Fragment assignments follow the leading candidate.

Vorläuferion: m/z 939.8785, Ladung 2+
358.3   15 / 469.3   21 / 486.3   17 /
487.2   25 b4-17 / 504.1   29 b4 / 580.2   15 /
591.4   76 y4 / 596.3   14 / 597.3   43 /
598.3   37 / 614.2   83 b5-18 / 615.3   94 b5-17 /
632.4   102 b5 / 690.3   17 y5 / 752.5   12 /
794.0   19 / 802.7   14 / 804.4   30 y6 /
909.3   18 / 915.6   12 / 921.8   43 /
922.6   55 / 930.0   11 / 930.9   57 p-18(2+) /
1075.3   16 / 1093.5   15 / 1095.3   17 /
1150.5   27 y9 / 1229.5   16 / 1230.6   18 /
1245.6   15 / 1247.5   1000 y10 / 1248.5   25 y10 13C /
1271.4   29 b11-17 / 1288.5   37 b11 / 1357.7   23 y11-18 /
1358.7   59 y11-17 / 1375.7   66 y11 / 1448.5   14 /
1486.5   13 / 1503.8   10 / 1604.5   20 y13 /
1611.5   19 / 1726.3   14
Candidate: C[Carbamidomethyl]NTQQPGC[Carbamidomethyl]ENVC[Carbamidomethyl]YDK[Label:13C(6)] - 99%
Molecular formula: C67[13C]6H113N23O29S3
Monoisotopic mass: 1877.7438 Da
Precursor error: -0.7 ppm
Matched intensity: 78%
Protein's organism: Mus musculus
Order taken from the database: C1-N2, T3-Q4, G7-E9, C12-K15

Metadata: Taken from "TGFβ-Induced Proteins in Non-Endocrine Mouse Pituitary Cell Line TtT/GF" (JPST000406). This sample is of Mus musculus origin. Cleavage enzyme: trypsin. Source instrument: LTQ Orbitrap. The fragment scans are low resolution (about ±0.5 m/z).